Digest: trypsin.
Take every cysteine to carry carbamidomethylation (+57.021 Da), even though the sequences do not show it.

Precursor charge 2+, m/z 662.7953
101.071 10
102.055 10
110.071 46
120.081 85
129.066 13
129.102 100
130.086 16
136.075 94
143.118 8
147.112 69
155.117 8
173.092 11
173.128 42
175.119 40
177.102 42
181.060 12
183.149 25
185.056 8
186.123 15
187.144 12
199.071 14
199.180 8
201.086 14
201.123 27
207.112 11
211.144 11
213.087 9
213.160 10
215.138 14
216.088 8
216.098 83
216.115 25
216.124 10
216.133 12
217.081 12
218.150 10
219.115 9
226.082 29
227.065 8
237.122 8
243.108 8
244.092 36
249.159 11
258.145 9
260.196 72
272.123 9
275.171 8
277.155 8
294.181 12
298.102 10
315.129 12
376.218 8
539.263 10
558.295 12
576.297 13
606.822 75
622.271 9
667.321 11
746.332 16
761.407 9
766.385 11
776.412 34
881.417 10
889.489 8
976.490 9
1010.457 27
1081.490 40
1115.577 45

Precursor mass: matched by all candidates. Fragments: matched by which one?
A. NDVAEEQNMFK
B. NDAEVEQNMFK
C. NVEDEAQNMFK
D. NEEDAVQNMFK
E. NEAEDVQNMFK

Selected: E, NEAEDVQNMFK. Matched b and y ions: 4 for A, 4 for B, 4 for C, 7 for D and 10 for E.

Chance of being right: 0.99
Matched peaks: y1-18 at 129.102 | imm. F at 120.081 | a2 at 216.098 | y1 at 147.112 | y9 at 1081.490 | b2 at 244.092 | b2-18 at 226.082 | y8 at 1010.457 | y1-17 at 130.086 | y2 at 294.181 | b3 at 315.129 | y5 at 667.321 | y6 at 766.385 | imm. E at 102.055 | y4 at 539.263 | b3-17 at 298.102 | y7 at 881.417 | imm. Q at 101.071 | b2-17 at 227.065 | y2-17 at 277.155